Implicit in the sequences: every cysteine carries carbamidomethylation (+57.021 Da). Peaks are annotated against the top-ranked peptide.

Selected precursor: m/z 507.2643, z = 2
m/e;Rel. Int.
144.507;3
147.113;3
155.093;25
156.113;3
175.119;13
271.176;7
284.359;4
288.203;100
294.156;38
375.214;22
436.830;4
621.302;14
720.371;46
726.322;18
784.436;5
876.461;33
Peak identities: 175.119 [y1 +R], 288.203 [y2 +L], 621.302 [y5 +SMD], 720.371 [y6 +V], 876.461 [y7 +K(fo)], 294.156 [b2 +HK(fo)], 726.322 [b6], 271.176 [y2-17], 375.214 [b3-18]
Match: HK(fo)VSMDLR
Estimated confidence: very likely, 90%
PTMs: formylation on K2
Monoisotopic mass: 1012.5124 Da
Matched intensity: 86%
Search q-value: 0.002
Species: Mus musculus
Observed mass: 1012.514 Da
Order not fixed by the main ion series: S4-D6

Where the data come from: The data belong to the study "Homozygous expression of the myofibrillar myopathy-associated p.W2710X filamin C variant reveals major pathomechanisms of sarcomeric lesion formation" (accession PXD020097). Organism of origin: Mus musculus. Recorded for this sample: material: soleus muscle fiber sarcoplasm, laser-microdissected; extract: tryptic digest. Cleavage enzyme: trypsin. Data were collected on Q Exactive.